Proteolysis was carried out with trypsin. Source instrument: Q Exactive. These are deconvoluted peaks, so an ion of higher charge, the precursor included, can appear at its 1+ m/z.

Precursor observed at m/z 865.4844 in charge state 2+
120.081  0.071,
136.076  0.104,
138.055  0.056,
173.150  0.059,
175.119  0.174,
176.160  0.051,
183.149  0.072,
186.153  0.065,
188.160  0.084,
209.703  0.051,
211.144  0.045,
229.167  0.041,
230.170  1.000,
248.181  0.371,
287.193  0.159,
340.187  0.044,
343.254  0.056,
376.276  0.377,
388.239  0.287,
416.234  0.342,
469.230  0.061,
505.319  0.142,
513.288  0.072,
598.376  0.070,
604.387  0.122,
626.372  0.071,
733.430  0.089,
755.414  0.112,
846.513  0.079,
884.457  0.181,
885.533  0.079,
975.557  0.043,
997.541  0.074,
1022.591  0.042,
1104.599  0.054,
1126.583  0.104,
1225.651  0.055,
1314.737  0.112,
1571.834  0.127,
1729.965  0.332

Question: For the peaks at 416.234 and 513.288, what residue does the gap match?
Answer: Observed difference: 97.054. Matching residue: proline (P). Residue mass: 97.053.

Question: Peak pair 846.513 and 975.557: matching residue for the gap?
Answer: Subtraction gives 129.044, which matches the residue mass of glutamate (E) (129.043).

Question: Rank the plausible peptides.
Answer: (tmt)-GEPIEEIEVEK(tmt)
Estimated probability: 0.99

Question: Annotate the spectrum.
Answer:
| m/z | ion |
|---|---|
| 183.149 | internal PI-CO |
| 211.144 | internal PI |
| 230.170 | intact tag |
| 287.193 | b1 |
| 340.187 | internal EPI |
| 376.276 | y1 |
| 388.239 | a2 |
| 416.234 | b2 |
| 469.230 | internal EPIE |
| 505.319 | y2 |
| 513.288 | b3 |
| 598.376 | a4 |
| 604.387 | y3 |
| 626.372 | b4 |
| 733.430 | y4 |
| 755.414 | b5 |
| 846.513 | y5 |
| 884.457 | b6 |
| 975.557 | y6 |
| 997.541 | b7 |
| 1104.599 | y7 |
| 1126.583 | b8 |
| 1225.651 | b9 |
| 1314.737 | y9 |
| 1729.965 | p |

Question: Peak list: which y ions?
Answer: y1, y2, y3, y4, y5, y6, y7 and y9.

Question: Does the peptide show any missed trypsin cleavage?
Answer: No site was missed.

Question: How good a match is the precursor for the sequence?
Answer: Theoretical m/z 865.4848; mass error -0.5 ppm.